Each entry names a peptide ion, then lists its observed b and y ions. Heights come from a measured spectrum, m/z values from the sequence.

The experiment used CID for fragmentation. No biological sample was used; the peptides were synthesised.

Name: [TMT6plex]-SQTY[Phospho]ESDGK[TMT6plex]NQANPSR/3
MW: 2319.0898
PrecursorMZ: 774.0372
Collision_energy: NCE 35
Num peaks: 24
317.202 1 b1
359.204 6 y3
445.261 2 b2
473.247 4 y4
544.284 3 y5
546.308 1 b3
572.325 1 y8++
600.836 100 y9++
658.349 4 y10++
672.342 2 y6
701.865 9 y11++
767.863 3 b9++
786.385 2 y7
824.885 5 b10++
888.914 6 b11++
918.381 5 b5
924.432 6 b12++
938.425 3 y14++
981.454 18 b13++
1005.413 2 b6
1029.980 1 b14++
1073.496 6 b15++
1120.440 28 b7
1200.665 1 y9

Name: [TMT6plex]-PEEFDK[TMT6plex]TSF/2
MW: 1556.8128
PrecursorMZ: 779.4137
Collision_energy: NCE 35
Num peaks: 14
356.216 1 y4++
456.266 20 b2
585.308 17 b3
602.834 34 b6++
616.306 1 y8++
653.358 30 b7++
696.874 65 b8++
711.424 100 y4
732.377 22 b4
826.451 20 y5
847.404 99 b5
973.519 16 y6
1102.562 16 y7
1231.604 4 y8

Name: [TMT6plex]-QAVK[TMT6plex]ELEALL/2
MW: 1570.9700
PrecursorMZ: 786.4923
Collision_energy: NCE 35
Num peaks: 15
358.229 3 b1
429.266 3 b2
507.821 14 b5++
528.334 4 b3
558.350 1 y5
564.363 11 b6++
628.884 67 b7++
664.403 100 b8++
720.945 97 b9++
885.592 1 b4
1014.635 1 b5
1044.650 4 y7
1127.719 1 b6
1143.719 2 y8
1214.756 3 y9

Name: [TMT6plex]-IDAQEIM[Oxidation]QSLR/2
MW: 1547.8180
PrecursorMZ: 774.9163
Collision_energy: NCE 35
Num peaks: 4
458.281 100 b2
786.419 25 b5
1091.551 50 y9
1206.578 25 y10

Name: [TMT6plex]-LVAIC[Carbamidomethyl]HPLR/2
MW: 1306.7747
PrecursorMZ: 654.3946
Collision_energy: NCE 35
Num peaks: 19
288.203 1 y2
343.254 27 b1
385.256 9 y3
442.323 21 b2
462.270 11 b6++
483.271 2 y8++
510.797 2 b7++
513.360 19 b3
522.315 10 y4
567.339 13 b8++
626.444 100 b4
682.345 14 y5
786.474 22 b5
795.429 13 y6
866.466 42 y7
923.533 25 b6
965.535 52 y8
1020.586 2 b7
1133.670 13 b8

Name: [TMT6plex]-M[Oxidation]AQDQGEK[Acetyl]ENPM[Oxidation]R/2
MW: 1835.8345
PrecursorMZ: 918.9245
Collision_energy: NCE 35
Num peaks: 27
377.206 14 b1
419.207 8 y3
448.243 4 b2
533.250 29 y4
573.764 2 y9++
576.301 11 b3
588.282 3 b8++
631.278 1 y10++
662.293 4 y5
691.328 100 b4
695.307 7 y11++
709.825 1 b10++
730.825 3 y12++
819.387 20 b5
832.398 40 y6
876.408 11 b6
961.441 4 y7
1005.451 19 b7
1018.462 10 y8
1146.521 98 y9
1175.556 16 b8
1261.548 12 y10
1304.599 36 b9
1389.606 4 y11
1418.642 23 b10
1460.643 10 y12
1662.730 4 b12

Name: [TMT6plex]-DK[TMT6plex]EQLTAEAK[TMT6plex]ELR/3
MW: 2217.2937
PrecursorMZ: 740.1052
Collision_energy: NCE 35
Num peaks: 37
288.203 23 y2
345.197 8 b1
351.731 1 b2++
416.252 9 b3++
417.246 3 y3
423.274 10 y5++
480.282 18 b4++
487.795 4 y6++
523.314 6 y7++
536.824 6 b5++
573.838 6 y8++
587.348 11 b6++
622.866 5 b7++
630.380 4 y9++
687.387 9 b8++
694.409 12 y10++
702.455 5 b2
722.906 7 b9++
758.930 3 y11++
774.503 2 y4
831.498 9 b3
845.541 10 y5
901.535 16 b10++
937.559 25 y12++
959.556 4 b4
966.056 100 b11++
974.583 6 y6
1022.598 54 b12++
1045.620 8 y7
1072.640 3 b5
1146.668 8 y8
1173.688 1 b6
1244.725 2 b7
1259.752 3 y9
1373.768 7 b8
1387.811 2 y10
1444.805 1 b9

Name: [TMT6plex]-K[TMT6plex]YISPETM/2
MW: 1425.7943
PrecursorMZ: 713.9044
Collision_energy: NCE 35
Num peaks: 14
251.106 4 y2
475.807 55 b4++
477.201 19 y4
524.334 4 b5++
564.233 11 y5
587.428 14 b1
588.855 78 b6++
639.379 100 b7++
677.317 2 y6
750.491 12 b2
840.381 2 y7
863.576 29 b3
950.608 52 b4
1176.703 6 b6

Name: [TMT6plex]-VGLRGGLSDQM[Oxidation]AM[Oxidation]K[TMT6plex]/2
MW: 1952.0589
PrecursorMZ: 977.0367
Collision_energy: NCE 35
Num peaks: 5
376.276 4 y1
655.445 4 b4
741.384 9 y4
869.442 43 y5
1084.631 100 b9

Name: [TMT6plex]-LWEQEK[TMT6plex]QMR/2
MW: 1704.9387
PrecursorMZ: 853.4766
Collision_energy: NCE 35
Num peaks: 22
306.159 4 y2
343.254 60 b1
396.242 4 y4++
434.218 11 y3
524.792 24 y6++
529.334 33 b2
589.313 7 y7++
636.871 29 b6++
658.376 78 b3
682.353 64 y8++
700.901 27 b7++
766.421 73 b8++
786.435 27 b4
791.476 100 y4
915.477 84 b5
920.518 22 y5
1048.577 73 y6
1177.620 51 y7
1272.735 13 b6
1363.699 96 y8
1400.794 22 b7
1531.834 47 b8